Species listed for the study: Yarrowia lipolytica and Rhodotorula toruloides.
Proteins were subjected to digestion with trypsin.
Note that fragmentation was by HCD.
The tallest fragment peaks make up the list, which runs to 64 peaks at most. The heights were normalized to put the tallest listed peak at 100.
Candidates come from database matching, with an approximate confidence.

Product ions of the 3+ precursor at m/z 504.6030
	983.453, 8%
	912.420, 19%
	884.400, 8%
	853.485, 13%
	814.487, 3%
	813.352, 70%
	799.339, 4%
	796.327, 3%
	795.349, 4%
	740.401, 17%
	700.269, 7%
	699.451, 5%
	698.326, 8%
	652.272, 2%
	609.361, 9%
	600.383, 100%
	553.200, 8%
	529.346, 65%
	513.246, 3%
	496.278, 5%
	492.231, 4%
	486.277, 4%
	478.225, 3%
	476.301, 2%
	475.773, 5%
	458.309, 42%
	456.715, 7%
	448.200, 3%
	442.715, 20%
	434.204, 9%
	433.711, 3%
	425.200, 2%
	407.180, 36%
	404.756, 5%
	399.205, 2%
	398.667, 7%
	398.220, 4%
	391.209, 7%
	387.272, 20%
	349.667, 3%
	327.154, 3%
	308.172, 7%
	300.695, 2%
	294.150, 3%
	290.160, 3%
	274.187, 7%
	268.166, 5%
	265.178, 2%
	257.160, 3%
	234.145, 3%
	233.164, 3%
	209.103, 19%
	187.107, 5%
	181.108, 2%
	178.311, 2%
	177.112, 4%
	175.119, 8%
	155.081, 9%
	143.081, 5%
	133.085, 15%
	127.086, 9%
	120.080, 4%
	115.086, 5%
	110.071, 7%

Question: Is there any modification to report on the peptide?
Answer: Yes, record deamidation on N4.

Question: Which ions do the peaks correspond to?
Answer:
110.071,Imm-H
115.086,int AA-CO
120.080,Imm-F
143.081,int AA
175.119,y1+
233.164,a2+
257.160,y2-NH3+
265.178,y5++
274.187,y2+
300.695,y6++
349.667,b6++
387.272,y3+
398.220,b3+
398.667,b7-NH3++
407.180,b7++
448.200,b8-NH3++
456.715,b8++
458.309,y4+
492.231,b9++
513.246,b4+
529.346,y5+
600.383,y6+
698.326,b6+
699.451,y7+
795.349,b7-H2O+
796.327,b7-NH3+
813.352,b7+
912.420,b8+
983.453,b9+

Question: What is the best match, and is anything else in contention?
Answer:
1. LFHN[+0.9840]GQDVAAALVR - probable, 95%

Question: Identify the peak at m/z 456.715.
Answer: What appears at m/z 456.715 is b8++, namely the first 8 residues (LFHNGQDV), charge 2+.